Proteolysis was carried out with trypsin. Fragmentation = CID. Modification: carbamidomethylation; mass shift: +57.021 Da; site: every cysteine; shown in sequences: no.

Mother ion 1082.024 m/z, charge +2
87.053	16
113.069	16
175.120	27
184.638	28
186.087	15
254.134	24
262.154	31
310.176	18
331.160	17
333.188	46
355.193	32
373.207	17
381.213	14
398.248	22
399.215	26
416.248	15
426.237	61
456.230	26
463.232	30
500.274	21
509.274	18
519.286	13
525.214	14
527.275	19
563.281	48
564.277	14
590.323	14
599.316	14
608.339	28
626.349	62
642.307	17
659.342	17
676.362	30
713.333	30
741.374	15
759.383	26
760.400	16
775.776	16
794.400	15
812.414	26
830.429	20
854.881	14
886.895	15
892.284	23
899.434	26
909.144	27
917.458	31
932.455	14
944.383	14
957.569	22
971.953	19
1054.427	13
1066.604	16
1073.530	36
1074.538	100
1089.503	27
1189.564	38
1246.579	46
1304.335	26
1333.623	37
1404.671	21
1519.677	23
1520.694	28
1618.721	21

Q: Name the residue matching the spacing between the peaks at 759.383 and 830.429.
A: Gap of 71.046 observed, consistent with residue mass 71.037 for alanine (A).

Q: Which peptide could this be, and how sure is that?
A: SALTATVDASGDPETALTEASR
Confidence in the match: 99%
Alternative assignments: none found

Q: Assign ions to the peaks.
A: 175.120 = y1, 262.154 = y2, 333.188 = y3, 355.193 = b4-H2O, 373.207 = b4, 426.237 = b5-H2O, 527.275 = b6-H2O, 563.281 = y5, 626.349 = b7-H2O, 659.342 = y6-NH3, 676.362 = y6, 741.374 = b8-H2O, 759.383 = b8, 812.414 = b9-H2O, 830.429 = b9, 899.434 = b10-H2O, 917.458 = b10, 1073.530 = precursor-NH3(2+), 1074.538 = y10, 1089.503 = b12, 1189.564 = y11, 1246.579 = y12, 1333.623 = y13, 1404.671 = y14, 1519.677 = y15

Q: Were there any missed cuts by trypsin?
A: No.

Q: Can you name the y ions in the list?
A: y1, y2, y3, y5, y6, y10, y11, y12, y13, y14 and y15.

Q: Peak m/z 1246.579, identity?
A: The ion y12 gives the peak at m/z 1246.579; it corresponds to the last 12 residues (GDPETALTEASR), charge 1+.